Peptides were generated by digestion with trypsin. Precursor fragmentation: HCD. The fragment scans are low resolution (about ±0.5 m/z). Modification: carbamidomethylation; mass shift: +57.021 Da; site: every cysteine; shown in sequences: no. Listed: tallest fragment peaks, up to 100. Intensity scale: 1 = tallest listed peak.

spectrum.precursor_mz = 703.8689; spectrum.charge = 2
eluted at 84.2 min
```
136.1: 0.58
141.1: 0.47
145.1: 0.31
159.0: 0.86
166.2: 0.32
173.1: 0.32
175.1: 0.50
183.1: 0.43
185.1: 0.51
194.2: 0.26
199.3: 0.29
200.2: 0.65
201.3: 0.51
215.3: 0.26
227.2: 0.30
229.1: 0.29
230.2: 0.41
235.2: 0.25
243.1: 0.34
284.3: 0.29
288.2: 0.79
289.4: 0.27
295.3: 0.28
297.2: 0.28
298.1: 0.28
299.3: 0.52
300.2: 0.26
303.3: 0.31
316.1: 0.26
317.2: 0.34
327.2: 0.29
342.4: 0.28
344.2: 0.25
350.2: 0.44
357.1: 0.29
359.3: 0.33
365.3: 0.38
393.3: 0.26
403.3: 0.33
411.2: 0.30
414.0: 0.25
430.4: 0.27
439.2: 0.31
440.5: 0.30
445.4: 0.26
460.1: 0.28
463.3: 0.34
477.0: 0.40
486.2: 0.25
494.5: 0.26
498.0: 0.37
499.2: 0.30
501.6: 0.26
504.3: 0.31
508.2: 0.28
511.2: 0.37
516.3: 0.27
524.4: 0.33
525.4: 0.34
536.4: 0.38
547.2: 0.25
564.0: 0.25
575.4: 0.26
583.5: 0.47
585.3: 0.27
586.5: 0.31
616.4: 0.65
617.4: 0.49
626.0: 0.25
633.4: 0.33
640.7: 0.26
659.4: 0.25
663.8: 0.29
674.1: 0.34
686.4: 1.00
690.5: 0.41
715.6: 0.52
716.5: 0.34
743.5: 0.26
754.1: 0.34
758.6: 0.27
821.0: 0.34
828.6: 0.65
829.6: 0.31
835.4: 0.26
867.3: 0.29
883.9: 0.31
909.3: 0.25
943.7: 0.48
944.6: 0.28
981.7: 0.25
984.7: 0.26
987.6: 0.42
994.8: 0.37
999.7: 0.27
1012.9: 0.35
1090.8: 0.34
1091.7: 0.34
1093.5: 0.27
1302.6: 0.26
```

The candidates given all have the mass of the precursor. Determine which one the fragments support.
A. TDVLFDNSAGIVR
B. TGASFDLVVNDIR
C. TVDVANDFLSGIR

Candidate B.

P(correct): 99%
Peak identities: y1 (175.1); y2 (288.2); y3 (403.3); y5 (616.4); y6 (715.6); y7 (828.6); y8 (943.7); y9 (1090.8); b2 (159.0); b3 (230.2); b4 (317.2); b2-H2O (141.1); b4-H2O (299.3); y7 isotope (829.6); y8 isotope (944.6)